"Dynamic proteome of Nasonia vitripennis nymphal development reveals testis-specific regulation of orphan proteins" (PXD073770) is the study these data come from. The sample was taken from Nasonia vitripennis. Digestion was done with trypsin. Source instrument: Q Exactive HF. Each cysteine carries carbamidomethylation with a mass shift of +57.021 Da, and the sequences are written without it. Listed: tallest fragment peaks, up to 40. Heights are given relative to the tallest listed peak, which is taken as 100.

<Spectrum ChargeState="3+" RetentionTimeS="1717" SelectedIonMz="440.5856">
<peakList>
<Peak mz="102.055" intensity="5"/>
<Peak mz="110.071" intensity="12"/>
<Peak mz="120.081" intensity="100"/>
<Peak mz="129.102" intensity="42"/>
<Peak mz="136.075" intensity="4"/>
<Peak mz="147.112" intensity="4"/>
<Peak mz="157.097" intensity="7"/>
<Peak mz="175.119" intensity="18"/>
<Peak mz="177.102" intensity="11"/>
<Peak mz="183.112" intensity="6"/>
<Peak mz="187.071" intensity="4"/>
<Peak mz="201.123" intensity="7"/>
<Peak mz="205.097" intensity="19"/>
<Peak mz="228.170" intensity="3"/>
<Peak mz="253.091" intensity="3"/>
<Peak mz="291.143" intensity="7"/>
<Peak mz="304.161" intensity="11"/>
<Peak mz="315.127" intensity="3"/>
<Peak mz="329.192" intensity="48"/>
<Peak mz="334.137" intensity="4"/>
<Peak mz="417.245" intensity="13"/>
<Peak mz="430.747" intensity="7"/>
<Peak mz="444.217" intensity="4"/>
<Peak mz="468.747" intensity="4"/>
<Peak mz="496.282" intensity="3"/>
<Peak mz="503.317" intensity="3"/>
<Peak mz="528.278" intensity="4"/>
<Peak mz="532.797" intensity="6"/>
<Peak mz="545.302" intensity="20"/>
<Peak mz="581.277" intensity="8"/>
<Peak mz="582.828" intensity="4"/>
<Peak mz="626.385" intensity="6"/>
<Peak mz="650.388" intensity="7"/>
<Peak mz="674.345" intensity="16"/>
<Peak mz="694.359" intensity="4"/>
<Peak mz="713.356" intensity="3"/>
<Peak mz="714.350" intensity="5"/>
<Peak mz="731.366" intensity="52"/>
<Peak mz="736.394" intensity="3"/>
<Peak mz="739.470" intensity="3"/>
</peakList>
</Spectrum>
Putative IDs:
1) GVVKEIIHDPGR | near certain
Molecular formula: C58H98N18O17
Intensity explained: 37%
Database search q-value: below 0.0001
Neutral mass: 1318.735 Da
Fragment annotation:
ion	m/z
y1	175.119
y3	329.192
y4	444.217
y5	581.277
y5^2	291.143
y6	694.359
y8^2	468.747
y9^2	532.797
b2	157.097
b6	626.385
b7	739.470
b9^2	496.282
a2	129.102
a3	228.170
E immonium	102.055
H immonium	110.071
Apparently also in the isolation window: FGEQIER/2 at m/z 439.72, with b2 205.097, y2 304.161, b3 334.137, y3 417.245, y4 545.302, y5 674.345, y6 731.366